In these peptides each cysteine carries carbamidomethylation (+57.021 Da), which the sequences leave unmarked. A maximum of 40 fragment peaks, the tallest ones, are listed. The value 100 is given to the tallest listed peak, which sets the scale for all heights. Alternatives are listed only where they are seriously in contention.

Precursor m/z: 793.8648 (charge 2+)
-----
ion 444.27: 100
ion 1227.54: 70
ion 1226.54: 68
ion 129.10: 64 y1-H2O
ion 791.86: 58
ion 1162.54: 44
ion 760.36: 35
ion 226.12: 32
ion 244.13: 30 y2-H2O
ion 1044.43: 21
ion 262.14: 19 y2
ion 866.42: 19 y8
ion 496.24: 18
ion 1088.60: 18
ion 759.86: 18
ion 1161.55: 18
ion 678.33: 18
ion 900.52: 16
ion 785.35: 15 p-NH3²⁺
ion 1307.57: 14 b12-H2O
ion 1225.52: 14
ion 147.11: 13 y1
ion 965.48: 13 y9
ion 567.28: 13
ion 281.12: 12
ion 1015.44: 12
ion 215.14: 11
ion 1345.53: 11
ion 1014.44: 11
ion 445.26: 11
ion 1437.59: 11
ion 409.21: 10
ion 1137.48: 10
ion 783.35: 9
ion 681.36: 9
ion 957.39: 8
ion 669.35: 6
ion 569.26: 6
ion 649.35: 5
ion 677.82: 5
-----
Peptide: SCCTLVSTPVGYDK
Confidence in the match: leaning
Measured neutral mass: 1585.715 Da

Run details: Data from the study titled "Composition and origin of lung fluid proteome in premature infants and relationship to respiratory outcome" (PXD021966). The material is from Homo sapiens. Global proteomics of tracheal aspirate and plasma from intubated extremely premature infants with lung injury, to find the composition and origin of lung fluid proteins and candidate biomarkers of later respiratory outcome. This deposit contains tracheal aspirate and plasma runs from different infants. Sample conditions: material: tracheal aspirate; clinical group: intubated premature infant with lung injury. Proteolysis was carried out with trypsin. Acquired on Q Exactive with HCD.